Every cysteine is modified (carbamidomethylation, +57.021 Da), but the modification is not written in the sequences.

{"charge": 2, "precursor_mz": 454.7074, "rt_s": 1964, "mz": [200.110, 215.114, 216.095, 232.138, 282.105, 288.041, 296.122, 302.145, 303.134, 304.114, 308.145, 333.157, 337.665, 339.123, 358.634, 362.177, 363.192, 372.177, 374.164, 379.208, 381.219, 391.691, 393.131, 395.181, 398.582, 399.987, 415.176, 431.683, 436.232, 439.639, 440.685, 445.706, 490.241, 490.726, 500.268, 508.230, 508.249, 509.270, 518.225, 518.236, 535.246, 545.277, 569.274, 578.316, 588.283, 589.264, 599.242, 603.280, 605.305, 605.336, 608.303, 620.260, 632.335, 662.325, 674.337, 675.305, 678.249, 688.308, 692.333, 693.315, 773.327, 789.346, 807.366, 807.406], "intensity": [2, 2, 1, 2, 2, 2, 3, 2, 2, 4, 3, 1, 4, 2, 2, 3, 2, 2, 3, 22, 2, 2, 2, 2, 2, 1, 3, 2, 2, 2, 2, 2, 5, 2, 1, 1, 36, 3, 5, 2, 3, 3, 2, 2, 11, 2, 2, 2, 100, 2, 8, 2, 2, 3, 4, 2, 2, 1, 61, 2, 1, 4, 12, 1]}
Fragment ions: y2+ 232.138, y3+ 379.208, y4+ 508.249, y5+ 605.305, y6+ 692.333, y7+ 807.366, b3+ 304.114, y2-NH3+ 215.114, y3-NH3+ 362.177, y4-H2O+ 490.241, y5-NH3+ 588.283, y6-H2O+ 674.337, y6-NH3+ 675.305, y6-H2O++ 337.665, y7-H2O+ 789.346, y7-H2O++ 395.181, parent-H2O++ 445.706
Proposed sequence: TDSPEFGR - high, 99%
Error: -3.6 ppm; Backbone bonds with an ion: 6 of 7; From protein: Vitamin B12 receptor (CCNA_01826, A0A0H3C7I0); Measured neutral mass: 907.400 Da; Specificity: one end was not made by the enzyme

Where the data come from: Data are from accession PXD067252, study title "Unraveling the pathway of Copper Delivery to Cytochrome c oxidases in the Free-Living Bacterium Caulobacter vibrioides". The sample comes from Caulobacter vibrioides NA1000. Conditions of this sample: strain: NA1000; material: whole cells. The peptides result from digestion with trypsin. Instrument | timsTOF Pro.